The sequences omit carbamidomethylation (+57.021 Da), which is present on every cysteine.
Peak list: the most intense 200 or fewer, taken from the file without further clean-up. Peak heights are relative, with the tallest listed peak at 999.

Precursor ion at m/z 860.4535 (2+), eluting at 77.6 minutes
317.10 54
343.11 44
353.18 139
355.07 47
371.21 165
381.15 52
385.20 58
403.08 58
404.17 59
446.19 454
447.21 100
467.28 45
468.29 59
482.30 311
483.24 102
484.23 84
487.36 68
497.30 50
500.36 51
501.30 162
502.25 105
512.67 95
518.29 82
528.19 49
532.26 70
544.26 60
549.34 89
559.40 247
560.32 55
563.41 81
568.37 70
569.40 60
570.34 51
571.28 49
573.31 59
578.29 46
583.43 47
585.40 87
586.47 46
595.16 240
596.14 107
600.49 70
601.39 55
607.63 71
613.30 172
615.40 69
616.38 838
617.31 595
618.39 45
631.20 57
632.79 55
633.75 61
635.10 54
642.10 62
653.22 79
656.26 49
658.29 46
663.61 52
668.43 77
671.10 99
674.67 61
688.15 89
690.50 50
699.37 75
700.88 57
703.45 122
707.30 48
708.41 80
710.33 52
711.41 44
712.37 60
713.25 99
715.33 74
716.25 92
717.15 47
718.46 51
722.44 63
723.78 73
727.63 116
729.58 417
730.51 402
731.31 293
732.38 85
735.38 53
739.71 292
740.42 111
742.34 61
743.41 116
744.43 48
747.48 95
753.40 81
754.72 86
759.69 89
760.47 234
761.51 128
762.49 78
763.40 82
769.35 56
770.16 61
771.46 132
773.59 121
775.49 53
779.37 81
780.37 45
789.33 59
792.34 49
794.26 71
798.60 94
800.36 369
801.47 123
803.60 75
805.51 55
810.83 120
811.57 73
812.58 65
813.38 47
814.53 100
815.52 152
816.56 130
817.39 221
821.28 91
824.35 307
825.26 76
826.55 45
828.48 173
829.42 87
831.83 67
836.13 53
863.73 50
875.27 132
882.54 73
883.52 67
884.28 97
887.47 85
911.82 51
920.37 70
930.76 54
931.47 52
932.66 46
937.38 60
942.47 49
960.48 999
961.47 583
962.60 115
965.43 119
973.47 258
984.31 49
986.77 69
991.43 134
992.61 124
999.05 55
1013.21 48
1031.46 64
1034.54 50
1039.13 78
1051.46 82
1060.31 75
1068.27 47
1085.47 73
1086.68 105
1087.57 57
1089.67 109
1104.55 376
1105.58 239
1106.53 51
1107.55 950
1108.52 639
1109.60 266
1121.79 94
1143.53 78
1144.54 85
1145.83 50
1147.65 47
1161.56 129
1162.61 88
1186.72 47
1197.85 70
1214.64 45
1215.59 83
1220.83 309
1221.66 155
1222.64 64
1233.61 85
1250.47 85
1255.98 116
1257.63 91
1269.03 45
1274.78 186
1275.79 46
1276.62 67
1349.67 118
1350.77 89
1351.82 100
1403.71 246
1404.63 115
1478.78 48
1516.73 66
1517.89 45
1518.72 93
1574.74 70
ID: ELQELFCALGLELGK
Certainty: 99%
Elemental formula: C77H126N18O24S
Theoretical neutral mass: 1718.8913 Da
Error: +0.7 ppm
Share of listed intensity explained: 43%
Bonds covered: 11 of 14
Measured neutral mass: 1718.892 Da
Ions assigned:
* 317.10 = y3+
* 353.18 = b3-H2O+
* 371.21 = b3+
* 446.19 = y4+
* 447.21 = y4+ iso1
* 482.30 = b4-H2O+
* 500.36 = b4+
* 559.40 = y5+
* 560.32 = y5+ iso1
* 585.40 = a5+
* 613.30 = b5+
* 616.38 = y6+
* 729.58 = y7+
* 742.34 = b6-H2O+
* 743.41 = b6-NH3+
* 744.43 = b6-NH3+ iso1
* 760.47 = b6+
* 761.51 = b6+ iso1
* 800.36 = y8+
* 801.47 = y8+ iso1
* 920.37 = b7+
* 960.48 = y9+
* 961.47 = y9+ iso1
* 973.47 = b8-H2O+
* 991.43 = b8+
* 1104.55 = b9+
* 1105.58 = b9+ iso1
* 1107.55 = y10+
* 1108.52 = y10+ iso1
* 1143.53 = b10-H2O+
* 1144.54 = b10-NH3+
* 1161.56 = b10+
* 1162.61 = b10+ iso1
* 1220.83 = y11+
* 1221.66 = y11+ iso1
* 1257.63 = b11-NH3+
* 1274.78 = b11+
* 1275.79 = b11+ iso1
* 1349.67 = y12+
* 1350.77 = y12+ iso1
* 1403.71 = b12+
* 1404.63 = b12+ iso1
* 1516.73 = b13+
* 1517.89 = b13+ iso1

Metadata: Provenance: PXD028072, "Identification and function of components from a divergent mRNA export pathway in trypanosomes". Taxonomy: Trypanosoma cruzi Dm28c. Sample conditions: strain: Dm28c; genotype: wild type. Cleaved with trypsin. Note that the instrument was LTQ Orbitrap XL ETD. Expect fragment mass errors of up to 0.5 m/z.